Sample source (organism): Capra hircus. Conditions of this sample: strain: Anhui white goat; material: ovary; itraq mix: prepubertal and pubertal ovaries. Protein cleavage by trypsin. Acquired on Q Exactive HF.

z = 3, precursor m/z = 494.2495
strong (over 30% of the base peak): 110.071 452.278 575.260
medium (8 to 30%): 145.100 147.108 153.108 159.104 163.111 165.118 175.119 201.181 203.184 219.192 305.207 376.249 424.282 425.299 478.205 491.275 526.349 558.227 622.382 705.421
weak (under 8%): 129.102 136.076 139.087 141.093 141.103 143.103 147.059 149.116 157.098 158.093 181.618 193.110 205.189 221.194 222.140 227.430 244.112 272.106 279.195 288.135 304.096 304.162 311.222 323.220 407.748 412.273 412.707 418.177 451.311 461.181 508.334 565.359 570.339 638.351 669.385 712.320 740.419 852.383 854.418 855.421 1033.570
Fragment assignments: 175.119: y1 +R | 304.162: y2 +E | 478.205: y3 +C(pam) | 575.260: y4 +P | 288.135: y4++ | 712.320: y5 +H | 452.278: b1 +(itraq8)-F | 565.359: b2 +L | 622.382: b3 +G | 158.093: y1-NH3 | 461.181: y3-NH3 | 558.227: y4-NH3 | 852.383: y7-CH4SO | 705.421: b4-CH4SO | 424.282: a1 | 244.112: internal PC(pam)-CO | 272.106: internal PC(pam) | 304.096: internal C(pam)E | 110.071: Imm-H
Candidate sequences: {"(itraq8)-FLGM(ox)HPC(pam)ER": "very likely, 90%"}
Modifications: an iTRAQ 8-plex tag on the N-terminus, oxidation on M4 and propionamide on C7
Mass error: -0.2 ppm
Intensity explained: 52%
Cleavages seen: 8 of 8
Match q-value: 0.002
From protein: Coatomer subunit gamma (COPG1, A0A452E6C8)
Protein positions: 807-815
Taxon: Capra hircus
Residues the ladder does not order: none